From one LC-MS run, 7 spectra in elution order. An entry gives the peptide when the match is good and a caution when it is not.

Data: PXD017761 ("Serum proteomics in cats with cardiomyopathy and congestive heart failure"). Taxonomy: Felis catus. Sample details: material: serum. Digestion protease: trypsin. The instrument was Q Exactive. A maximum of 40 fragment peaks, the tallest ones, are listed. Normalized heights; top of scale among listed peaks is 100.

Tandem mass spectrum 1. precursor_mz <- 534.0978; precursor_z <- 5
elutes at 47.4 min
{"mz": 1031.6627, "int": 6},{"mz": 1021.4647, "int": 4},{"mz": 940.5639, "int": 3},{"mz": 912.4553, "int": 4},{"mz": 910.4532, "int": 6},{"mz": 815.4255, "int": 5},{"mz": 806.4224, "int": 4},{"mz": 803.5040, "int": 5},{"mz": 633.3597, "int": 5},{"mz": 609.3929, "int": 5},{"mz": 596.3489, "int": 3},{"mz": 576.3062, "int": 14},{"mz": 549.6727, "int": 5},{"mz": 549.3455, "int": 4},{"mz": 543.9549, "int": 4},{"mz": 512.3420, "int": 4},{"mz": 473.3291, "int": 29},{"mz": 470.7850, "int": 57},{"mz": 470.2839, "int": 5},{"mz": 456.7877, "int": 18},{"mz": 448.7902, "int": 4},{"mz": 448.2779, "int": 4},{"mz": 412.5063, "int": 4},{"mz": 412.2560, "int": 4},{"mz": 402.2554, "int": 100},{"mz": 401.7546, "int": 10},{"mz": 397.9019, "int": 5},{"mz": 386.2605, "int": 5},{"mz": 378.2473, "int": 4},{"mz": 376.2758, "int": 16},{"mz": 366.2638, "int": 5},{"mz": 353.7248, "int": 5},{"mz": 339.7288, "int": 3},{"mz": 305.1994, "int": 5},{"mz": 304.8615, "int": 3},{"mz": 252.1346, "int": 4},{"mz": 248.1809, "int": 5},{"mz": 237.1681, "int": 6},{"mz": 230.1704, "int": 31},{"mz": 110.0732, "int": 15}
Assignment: [TMT6plex]-K[TMT6plex]TDHPPGPK[TMT6plex]P[Oxidation]C[Carbamidomethyl]DC[Carbamidomethyl]PK[TMT6plex] 0.65; [TMT6plex]-K[TMT6plex]TDHPP[Oxidation]GPK[TMT6plex]PC[Carbamidomethyl]DC[Carbamidomethyl]PK[TMT6plex] 0.05; something else 0.30
The peaks do not settle the modification site.
Peak identities (best match): 376.2758 -> y1, 473.3291 -> y2, 237.1681 -> y2²⁺, 633.3597 -> y3, 1021.4647 -> y6, 815.4255 -> y10²⁺, 543.9549 -> y10³⁺, 576.3062 -> y11³⁺, 803.5040 -> b3, 402.2554 -> b3²⁺, 940.5639 -> b4, 470.7850 -> b4²⁺, 596.3489 -> b7²⁺, 397.9019 -> b7³⁺, 806.4224 -> y10-H2O²⁺, 252.1346 -> PPG internal, 512.3420 -> GPK[TMT6plex] internal, 609.3929 -> PGPK[TMT6plex] internal, 110.0732 -> imm. H, 230.1704 -> whole tag

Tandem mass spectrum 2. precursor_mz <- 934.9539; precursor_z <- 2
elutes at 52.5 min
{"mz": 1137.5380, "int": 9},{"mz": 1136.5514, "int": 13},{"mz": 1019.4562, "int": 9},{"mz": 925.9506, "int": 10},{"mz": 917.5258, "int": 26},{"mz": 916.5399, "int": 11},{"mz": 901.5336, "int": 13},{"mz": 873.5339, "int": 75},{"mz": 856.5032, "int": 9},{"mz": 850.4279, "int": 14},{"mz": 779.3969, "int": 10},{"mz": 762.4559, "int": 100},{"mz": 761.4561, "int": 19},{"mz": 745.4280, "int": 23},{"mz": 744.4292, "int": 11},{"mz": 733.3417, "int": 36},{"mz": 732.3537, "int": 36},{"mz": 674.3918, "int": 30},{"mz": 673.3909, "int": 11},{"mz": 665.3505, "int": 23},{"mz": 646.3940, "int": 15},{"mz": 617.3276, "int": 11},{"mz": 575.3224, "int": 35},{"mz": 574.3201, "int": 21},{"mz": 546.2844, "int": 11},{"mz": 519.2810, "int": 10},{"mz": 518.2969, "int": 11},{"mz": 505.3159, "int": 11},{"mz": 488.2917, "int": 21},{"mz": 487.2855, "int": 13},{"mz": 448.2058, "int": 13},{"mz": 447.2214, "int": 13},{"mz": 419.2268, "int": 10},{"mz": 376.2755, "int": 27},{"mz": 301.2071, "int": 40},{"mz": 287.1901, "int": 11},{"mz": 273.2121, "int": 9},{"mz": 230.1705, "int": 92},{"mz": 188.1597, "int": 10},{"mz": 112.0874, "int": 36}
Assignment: [TMT6plex]-GC[Carbamidomethyl]VADQ[Deamidated]SAANC[Carbamidomethyl]EK[TMT6plex] 0.60; [TMT6plex]-GC[Carbamidomethyl]VADQSAANC[Carbamidomethyl]EK[TMT6plex] at M+1 0.35
Deamidation and a 13C precursor both add about 1 Da.
Peak identities (best match): 376.2755 -> y1, 505.3159 -> y2, 665.3505 -> y3, 779.3969 -> y4, 850.4279 -> y5, 1137.5380 -> y8, 287.1901 -> b1, 447.2214 -> b2, 546.2844 -> b3, 617.3276 -> b4, 732.3537 -> b5, 1019.4562 -> b8, 488.2917 -> y2-NH3, 419.2268 -> a2, 518.2969 -> a3, 925.9506 -> p-H2O²⁺, 230.1705 -> whole tag

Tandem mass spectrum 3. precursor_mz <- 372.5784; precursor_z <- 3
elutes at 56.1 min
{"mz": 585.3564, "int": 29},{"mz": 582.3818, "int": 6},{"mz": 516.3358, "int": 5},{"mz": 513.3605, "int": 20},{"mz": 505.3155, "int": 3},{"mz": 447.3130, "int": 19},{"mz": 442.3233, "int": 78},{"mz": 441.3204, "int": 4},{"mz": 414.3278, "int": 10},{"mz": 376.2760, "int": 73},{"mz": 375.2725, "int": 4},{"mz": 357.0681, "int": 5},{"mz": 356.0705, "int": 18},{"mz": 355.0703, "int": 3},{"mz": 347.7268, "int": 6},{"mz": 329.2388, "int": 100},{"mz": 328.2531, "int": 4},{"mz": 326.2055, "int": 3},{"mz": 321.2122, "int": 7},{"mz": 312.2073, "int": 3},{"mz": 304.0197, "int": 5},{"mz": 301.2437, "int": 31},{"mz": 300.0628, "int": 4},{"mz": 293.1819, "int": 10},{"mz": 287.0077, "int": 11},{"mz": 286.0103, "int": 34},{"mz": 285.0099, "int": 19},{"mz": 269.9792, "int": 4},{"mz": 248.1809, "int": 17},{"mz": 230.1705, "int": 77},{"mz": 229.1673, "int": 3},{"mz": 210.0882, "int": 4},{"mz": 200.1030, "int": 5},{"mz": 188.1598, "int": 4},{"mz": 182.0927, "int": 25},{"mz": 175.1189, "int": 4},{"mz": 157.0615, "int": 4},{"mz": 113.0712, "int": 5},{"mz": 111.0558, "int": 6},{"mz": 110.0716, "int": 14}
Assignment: [TMT6plex]-VLASS[Dehydrated]AK[TMT6plex] 0.60; [TMT6plex]-VLAS[Dehydrated]SAK[TMT6plex] 0.25
The peaks do not settle the modification site.
Peak identities (best match): 376.2760 -> y1, 447.3130 -> y2, 516.3358 -> y3, 329.2388 -> b1, 442.3233 -> b2, 513.3605 -> b3, 585.3564 -> y4-H2O, 293.1819 -> y4-H2O²⁺, 582.3818 -> b4-H2O, 301.2437 -> a1, 414.3278 -> a2, 157.0615 -> SS[Dehydrated] internal, 230.1705 -> whole tag

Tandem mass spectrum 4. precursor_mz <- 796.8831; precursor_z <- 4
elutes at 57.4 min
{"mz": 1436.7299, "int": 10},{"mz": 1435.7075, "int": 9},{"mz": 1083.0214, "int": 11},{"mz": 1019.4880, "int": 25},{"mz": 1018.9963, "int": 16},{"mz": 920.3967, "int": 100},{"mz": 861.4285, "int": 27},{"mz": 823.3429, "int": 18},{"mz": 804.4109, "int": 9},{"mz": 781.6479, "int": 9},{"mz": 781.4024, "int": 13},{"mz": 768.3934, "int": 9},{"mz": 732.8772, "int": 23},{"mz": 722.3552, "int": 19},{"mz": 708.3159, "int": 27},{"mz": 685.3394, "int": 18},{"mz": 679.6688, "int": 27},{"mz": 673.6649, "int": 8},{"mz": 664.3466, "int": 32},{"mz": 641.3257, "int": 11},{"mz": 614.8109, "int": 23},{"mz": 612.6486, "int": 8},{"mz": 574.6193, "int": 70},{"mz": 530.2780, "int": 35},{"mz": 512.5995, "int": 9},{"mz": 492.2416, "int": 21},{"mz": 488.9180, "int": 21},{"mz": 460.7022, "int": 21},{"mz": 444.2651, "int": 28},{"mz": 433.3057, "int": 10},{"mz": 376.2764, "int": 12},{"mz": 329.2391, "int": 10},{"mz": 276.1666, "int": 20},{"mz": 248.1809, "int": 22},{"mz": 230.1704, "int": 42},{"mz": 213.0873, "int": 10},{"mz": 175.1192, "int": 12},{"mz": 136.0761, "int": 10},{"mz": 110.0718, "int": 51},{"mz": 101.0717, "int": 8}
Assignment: [TMT6plex]-GQN[Deamidated]GVQREEVHAADLSDQVPDTDSETR at M+1 0.85; something else 0.15
Residues the ladder does not order: G1-N3, G4-E9, A13-D14, L15-S16, T22-D23, S24-E25
Peak identities: 175.1192 -> y1, 276.1666 -> y2, 492.2416 -> y4, 708.3159 -> y6, 823.3429 -> y7, 920.3967 -> y8, 460.7022 -> y8²⁺, 530.2780 -> b3, 614.8109 -> b9²⁺, 664.3466 -> b10²⁺, 732.8772 -> b11²⁺, 488.9180 -> b11³⁺, 768.3934 -> b12²⁺, 512.5995 -> b12³⁺, 861.4285 -> b14²⁺, 574.6193 -> b14³⁺, 641.3257 -> b16³⁺, 1018.9963 -> b17²⁺, 679.6688 -> b17³⁺, 1083.0214 -> b18²⁺, 722.3552 -> b18³⁺, 213.0873 -> PD internal, 101.0717 -> imm. Q, 110.0718 -> imm. H, 230.1704 -> whole tag

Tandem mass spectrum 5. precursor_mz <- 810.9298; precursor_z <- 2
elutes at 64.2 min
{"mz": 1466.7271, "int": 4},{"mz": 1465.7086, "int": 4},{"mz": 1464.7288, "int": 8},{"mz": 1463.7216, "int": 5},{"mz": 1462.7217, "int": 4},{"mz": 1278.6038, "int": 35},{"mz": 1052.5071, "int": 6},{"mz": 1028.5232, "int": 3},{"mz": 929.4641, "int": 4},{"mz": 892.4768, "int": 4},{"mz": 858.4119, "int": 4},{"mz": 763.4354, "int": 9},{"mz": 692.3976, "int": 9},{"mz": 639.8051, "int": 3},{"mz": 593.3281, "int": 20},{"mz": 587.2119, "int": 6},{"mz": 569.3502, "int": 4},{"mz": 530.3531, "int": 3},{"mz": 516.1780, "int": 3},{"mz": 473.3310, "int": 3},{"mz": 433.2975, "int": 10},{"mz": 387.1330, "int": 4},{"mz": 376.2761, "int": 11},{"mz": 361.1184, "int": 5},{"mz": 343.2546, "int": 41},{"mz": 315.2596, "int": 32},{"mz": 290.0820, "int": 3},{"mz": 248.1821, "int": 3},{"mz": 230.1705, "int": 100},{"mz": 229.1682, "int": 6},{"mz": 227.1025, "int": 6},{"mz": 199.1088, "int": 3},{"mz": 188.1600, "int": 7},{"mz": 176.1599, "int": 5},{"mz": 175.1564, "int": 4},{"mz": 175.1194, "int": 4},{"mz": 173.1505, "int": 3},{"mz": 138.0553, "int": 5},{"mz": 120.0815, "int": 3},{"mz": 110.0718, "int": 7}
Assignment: [TMT6plex]-LPEC[Carbamidomethyl]EAVC[Carbamidomethyl]GK[TMT6plex] 0.99
Residues the ladder does not order: P2-E3
Peak identities: 376.2761 -> y1, 433.2975 -> y2, 593.3281 -> y3, 692.3976 -> y4, 763.4354 -> y5, 892.4768 -> y6, 1052.5071 -> y7, 1278.6038 -> y9, 639.8051 -> y9²⁺, 343.2546 -> b1, 569.3502 -> b3, 929.4641 -> b6, 1028.5232 -> b7, 315.2596 -> a1, 199.1088 -> PE-CO internal, 227.1025 -> PE internal, 290.0820 -> EC[Carbamidomethyl] internal, 361.1184 -> C[Carbamidomethyl]EA internal, 387.1330 -> PEC[Carbamidomethyl] internal, 516.1780 -> PEC[Carbamidomethyl]E internal, 587.2119 -> PEC[Carbamidomethyl]EA internal, 230.1705 -> whole tag

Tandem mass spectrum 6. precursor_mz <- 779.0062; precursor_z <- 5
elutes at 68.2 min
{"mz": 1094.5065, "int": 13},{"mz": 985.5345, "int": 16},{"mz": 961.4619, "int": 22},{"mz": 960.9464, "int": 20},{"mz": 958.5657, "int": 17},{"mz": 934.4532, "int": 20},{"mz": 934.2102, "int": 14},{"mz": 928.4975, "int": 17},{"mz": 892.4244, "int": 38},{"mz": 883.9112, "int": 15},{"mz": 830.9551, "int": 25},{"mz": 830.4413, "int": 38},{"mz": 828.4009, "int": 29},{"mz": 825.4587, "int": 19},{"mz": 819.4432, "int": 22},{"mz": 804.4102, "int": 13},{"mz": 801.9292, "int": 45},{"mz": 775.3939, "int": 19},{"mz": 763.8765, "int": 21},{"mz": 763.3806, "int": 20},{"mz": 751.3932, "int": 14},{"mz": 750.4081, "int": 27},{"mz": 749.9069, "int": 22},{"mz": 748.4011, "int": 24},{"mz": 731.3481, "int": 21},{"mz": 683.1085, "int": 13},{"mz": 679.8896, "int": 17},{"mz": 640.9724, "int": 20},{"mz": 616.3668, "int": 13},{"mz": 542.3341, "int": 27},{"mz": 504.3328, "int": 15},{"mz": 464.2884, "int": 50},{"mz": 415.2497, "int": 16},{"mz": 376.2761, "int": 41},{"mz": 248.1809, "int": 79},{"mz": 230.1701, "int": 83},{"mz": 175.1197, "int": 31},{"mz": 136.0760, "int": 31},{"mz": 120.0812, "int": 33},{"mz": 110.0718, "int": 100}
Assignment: [TMT6plex]-QK[TMT6plex]PDGVFQEDGPVIHQEMTGGFRENEEK[TMT6plex] at M+2 0.90
Residues the ladder does not order: Q1-D4, G5-V6, F7-Q8, E9-D10, P12-V13, M18-E24, N25-E27
Peak identities: 376.2761 -> y1, 748.4011 -> y4, 763.8765 -> y11²⁺, 828.4009 -> y12²⁺, 892.4244 -> y13²⁺, 960.9464 -> y14²⁺, 640.9724 -> y14³⁺, 464.2884 -> b4²⁺, 542.3341 -> b6²⁺, 679.8896 -> b8²⁺, 801.9292 -> b10²⁺, 830.4413 -> b11²⁺, 928.4975 -> b13²⁺, 883.9112 -> y13-NH3²⁺, 110.0718 -> imm. H, 120.0812 -> imm. F, 230.1701 -> whole tag

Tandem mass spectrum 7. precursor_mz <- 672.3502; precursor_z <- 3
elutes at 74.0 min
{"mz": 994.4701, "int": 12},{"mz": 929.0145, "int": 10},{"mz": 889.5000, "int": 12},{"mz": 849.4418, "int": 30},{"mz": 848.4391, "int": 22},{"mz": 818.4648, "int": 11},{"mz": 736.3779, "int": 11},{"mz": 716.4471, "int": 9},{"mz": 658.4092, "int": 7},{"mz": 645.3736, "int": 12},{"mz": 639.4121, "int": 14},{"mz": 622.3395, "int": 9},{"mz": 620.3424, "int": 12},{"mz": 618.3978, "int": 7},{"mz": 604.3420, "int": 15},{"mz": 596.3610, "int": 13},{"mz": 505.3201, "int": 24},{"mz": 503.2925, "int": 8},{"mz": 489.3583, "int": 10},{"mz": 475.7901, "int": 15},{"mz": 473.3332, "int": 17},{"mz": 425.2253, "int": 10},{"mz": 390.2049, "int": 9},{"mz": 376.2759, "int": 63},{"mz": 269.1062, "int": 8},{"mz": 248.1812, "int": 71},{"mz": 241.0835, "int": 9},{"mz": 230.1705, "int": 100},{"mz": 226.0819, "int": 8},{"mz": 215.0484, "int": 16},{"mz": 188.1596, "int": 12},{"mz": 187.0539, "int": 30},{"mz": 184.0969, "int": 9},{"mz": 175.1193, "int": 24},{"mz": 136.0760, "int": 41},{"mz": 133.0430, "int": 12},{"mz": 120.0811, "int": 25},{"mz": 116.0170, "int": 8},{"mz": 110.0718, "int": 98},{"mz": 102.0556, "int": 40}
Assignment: [TMT6plex]-FSGTNSGNMATLTISGAR at M+1 0.99
Residues the ladder does not order: F1-T4, S6-N8, T11-L12, S15-A17
Peak identities: 175.1193 -> y1, 390.2049 -> y4, 503.2925 -> y5, 604.3420 -> y6, 818.4648 -> y8, 889.5000 -> y9, 622.3395 -> b4, 736.3779 -> b5, 994.4701 -> b8, 120.0811 -> imm. F, 230.1705 -> whole tag